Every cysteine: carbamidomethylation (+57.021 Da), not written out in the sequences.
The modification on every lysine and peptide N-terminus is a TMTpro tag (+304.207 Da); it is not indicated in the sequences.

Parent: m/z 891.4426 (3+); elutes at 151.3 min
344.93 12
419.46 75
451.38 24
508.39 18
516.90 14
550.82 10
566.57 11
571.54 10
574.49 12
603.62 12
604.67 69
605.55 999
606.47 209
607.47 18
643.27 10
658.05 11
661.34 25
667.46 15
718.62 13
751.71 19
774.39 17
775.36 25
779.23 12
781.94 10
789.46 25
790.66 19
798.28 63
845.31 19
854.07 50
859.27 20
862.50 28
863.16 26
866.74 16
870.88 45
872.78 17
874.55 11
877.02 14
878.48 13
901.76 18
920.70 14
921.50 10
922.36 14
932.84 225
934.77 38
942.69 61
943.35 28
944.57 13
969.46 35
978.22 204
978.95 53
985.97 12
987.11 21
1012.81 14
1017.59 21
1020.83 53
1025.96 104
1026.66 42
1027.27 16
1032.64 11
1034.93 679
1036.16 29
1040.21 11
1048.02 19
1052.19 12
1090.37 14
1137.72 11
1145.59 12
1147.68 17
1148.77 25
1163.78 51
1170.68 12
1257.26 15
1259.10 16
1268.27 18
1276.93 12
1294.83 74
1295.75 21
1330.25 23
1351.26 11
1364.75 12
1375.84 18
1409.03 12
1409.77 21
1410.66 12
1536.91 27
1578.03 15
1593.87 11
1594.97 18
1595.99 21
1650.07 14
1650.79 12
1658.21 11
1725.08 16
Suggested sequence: NPDGTM(+15.99)NLMNWECAIPGK, 0.80; NPDGTMNLM(+15.99)NWECAIPGK, 0.15
The doubt is over which residue is modified.
Protein: SUMO-conjugating enzyme UBC9 (UBE2I, P63279)
Protein positions: 31-48
Observed mass: 2671.306 Da
Annotation (top candidate): y1 at 451.38, y3 at 605.55, b1 at 419.46, b8 at 1163.78, b9 at 1294.83, b11²⁺ at 798.28, b12²⁺ at 862.50, b14²⁺ at 978.22, b15²⁺ at 1034.93, y6-NH3 at 932.84, b15-H2O²⁺ at 1025.96, y3 13C at 606.47, b9 13C at 1295.75

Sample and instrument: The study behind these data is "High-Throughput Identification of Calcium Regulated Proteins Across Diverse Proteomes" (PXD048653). Organism: Homo sapiens. The sample: strain: HEK293T; material: cell lysate, soluble fraction after heating; treatment: thermal gradient 42-62 °C (PISA). The proteins underwent trypsin digestion. Acquisition details: instrument Orbitrap Eclipse, fragmentation CID. Fragments were measured at unit resolution, so match them within 0.5 m/z.